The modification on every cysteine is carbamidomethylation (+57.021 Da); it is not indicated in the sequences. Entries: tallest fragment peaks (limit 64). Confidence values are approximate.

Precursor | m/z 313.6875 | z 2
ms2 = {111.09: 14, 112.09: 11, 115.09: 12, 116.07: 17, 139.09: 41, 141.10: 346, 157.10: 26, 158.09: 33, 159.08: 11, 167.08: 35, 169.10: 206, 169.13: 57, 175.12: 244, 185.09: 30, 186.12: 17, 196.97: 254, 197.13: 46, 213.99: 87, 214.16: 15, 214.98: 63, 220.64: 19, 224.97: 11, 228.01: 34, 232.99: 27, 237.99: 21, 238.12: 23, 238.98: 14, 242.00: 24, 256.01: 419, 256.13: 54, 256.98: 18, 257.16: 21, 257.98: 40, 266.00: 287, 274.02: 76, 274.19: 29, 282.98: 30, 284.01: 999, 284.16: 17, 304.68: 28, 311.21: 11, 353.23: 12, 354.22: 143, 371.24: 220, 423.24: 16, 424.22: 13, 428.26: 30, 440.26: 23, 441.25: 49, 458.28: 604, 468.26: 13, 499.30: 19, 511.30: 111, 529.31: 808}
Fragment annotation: 175.12 -> y1 +R, 274.19 -> y2 +V, 371.24 -> y3 +P, 458.28 -> y4 +S, 529.31 -> y5 +A, 169.10 -> b2 +PA, 256.13 -> b3 +S, 158.09 -> y1-NH3, 257.16 -> y2-NH3, 353.23 -> y3-H2O, 354.22 -> y3-NH3, 440.26 -> y4-H2O, 441.25 -> y4-NH3, 220.64 -> y4-H2O++, 511.30 -> y5-H2O, 238.12 -> b3-H2O, 141.10 -> a2, 304.68 -> parent-H2O++, 157.10 -> internal-SP-CO, 159.08 -> internal-AS, 167.08 -> internal-SP-H2O, 169.13 -> internal-PV-CO, 185.09 -> internal-SP, 197.13 -> internal-PV, 284.16 -> internal-SPV, 112.09 -> immonium R-NH3
Potential peptides:
- PASPVR	0.99
Elemental formula: C27H47N9O8
Mass error: +9.1 ppm
Share of listed intensity explained: 55%
From protein: PPP2R1A-PPP2R2A-interacting phosphatase regulator 1 (PABIR1, Q96E09)
Protein's organism: Homo sapiens

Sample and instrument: Source organism: Homo sapiens. Fragmentation used: HCD.